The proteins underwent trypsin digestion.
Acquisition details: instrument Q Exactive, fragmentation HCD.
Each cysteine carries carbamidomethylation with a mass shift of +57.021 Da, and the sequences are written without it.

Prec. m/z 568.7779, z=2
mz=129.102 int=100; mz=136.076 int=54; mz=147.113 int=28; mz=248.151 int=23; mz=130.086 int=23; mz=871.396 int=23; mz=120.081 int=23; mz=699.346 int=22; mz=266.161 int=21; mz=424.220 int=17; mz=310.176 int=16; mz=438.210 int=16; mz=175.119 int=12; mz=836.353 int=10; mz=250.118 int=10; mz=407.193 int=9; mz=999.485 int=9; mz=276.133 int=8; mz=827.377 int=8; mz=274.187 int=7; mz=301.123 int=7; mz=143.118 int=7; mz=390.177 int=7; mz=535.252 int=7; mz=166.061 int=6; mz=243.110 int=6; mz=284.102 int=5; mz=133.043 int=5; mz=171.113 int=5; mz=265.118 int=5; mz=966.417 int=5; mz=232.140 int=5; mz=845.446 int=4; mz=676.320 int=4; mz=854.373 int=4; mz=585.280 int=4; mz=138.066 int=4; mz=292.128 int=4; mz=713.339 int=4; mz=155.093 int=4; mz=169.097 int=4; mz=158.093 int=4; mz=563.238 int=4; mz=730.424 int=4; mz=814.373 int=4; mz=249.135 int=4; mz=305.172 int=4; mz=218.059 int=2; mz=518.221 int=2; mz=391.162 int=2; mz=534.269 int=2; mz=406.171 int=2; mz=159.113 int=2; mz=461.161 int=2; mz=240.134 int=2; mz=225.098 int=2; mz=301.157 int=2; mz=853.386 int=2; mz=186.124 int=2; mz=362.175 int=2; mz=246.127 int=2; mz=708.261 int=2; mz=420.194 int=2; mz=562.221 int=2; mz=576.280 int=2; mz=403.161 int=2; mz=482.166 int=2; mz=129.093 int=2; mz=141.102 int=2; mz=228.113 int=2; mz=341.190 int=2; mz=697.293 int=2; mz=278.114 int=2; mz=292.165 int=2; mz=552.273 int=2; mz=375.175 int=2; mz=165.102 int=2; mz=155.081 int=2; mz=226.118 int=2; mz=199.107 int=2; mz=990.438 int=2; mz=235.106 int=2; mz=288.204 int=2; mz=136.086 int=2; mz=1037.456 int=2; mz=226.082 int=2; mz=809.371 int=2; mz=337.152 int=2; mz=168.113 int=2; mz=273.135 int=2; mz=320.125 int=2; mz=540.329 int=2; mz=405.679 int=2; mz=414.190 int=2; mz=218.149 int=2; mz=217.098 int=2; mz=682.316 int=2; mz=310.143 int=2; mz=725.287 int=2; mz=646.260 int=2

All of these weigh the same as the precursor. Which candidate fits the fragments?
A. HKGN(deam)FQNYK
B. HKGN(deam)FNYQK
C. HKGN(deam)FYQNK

A fits best.

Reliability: confident
Matched peaks: 120.081 is immonium F | 129.102 is y1-H2O | 130.086 is y1-NH3 | 136.076 is immonium Y | 147.113 is y1 | 186.124 is int(KG) | 243.110 is int(QN) | 248.151 is b2-H2O | 249.135 is b2-NH3 | 250.118 is int(NY-CO) | 266.161 is b2 | 276.133 is int(FQ) | 278.114 is int(NY) | 292.165 is y2-H2O | 305.172 is b3-H2O | 310.176 is y2 | 320.125 is int(GN(deam)F) | 390.177 is int(FQN) | 391.162 is int(N(deam)FQ) | 405.679 is b7-NH3(2+) | 406.171 is int(QNY) | 407.193 is y3-NH3 | 414.190 is b7(2+) | 420.194 is b4-H2O | 424.220 is y3 | 438.210 is b4 | 534.269 is y4-H2O | 535.252 is y4-NH3 | 552.273 is y4 | 585.280 is b5 | 682.316 is y5-NH3 | 699.346 is y5 | 713.339 is b6 | 809.371 is b7-H2O | 814.373 is y6 | 827.377 is b7 | 854.373 is y7-NH3 | 871.396 is y7 | 990.438 is b8 | 999.485 is y8